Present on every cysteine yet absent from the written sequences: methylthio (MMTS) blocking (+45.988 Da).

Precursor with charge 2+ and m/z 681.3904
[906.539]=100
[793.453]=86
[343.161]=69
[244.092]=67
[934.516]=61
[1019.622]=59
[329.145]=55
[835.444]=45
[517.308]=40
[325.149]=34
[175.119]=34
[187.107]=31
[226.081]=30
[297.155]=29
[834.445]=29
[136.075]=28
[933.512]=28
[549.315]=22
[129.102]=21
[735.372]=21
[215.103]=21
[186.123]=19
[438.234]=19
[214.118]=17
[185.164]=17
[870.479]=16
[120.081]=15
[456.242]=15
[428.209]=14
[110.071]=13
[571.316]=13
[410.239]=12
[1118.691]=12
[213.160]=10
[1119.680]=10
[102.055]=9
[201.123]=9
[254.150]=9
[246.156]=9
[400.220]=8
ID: ENVIILYGTLAR, probability 99%
Molecular formula: C62H104N16O18 | Theoretical neutral mass: 1360.7715 Da | Mass error: -3.8 ppm | Share of listed intensity explained: 58% | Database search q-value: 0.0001 | Organism: Saccharomyces cerevisiae | Precursor neutral mass: 1360.766 Da
Annotated peaks: [(102.055, "a1"), (136.075, "immonium Y"), (175.119, "y1"), (185.164, "internal VI-CO"), (186.123, "internal NV-CO"), (213.160, "internal VI"), (214.118, "internal NV"), (226.081, "b2-H2O"), (244.092, "b2"), (246.156, "y2"), (325.149, "b3-H2O"), (343.161, "b3"), (438.234, "b4-H2O"), (456.242, "b4"), (517.308, "y5"), (793.453, "y7"), (906.539, "y8"), (1019.622, "y9"), (1118.691, "y10")]

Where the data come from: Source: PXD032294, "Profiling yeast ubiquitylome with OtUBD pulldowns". The sample was obtained from Saccharomyces cerevisiae. Experimental condition: material: whole cell lysate, affinity pulldown eluate; medium: YPD; time: mid-exponential phase. Digested with trypsin. The peptides were measured on Q Exactive.